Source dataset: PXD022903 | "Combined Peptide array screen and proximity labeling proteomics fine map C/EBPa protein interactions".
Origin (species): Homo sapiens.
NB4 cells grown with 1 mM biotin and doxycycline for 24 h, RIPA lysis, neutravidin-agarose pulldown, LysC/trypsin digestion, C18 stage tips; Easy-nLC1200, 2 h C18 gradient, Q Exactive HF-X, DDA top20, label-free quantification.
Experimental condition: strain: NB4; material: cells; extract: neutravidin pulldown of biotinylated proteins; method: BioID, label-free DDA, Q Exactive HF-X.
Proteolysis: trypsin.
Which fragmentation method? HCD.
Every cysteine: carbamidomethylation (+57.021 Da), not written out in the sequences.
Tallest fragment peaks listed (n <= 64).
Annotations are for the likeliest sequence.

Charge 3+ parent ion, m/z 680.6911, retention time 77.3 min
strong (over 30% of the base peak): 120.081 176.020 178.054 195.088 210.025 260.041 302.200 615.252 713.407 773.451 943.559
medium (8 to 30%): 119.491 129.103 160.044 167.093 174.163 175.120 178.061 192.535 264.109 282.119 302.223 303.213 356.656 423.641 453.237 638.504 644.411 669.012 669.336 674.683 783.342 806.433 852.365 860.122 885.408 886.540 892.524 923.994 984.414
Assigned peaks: 303.21 = y2 +RK, 644.41 = y5 +DII, 773.45 = y6 +E, 886.54 = y7 +L, 943.56 = y8 +G, 713.41 = y13++, 806.43 = y15++ +AD, 195.09 = b2 +GH, 282.12 = b3 +S, 615.25 = b6 +FAD, 356.66 = b7++ +P, 783.34 = b8 +A, 984.41 = b10 +SN, 129.10 = y1-H2O, 264.11 = b3-H2O, 852.37 = b9-H2O, 167.09 = a2, 674.68 = precursor-H2O+++, 120.08 = immonium F
Candidates:
- GHSFADPASNLGLEDIIRK (secure)
Theoretical neutral mass: 2039.0436 Da; Error: +3.9 ppm; Bonds covered: 12 of 18; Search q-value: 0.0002; Protein: Nuclear receptor corepressor 1 (NCOR1, O75376); Residues: 2251-2269; Taxon: Homo sapiens; Precursor neutral mass: 2039.051 Da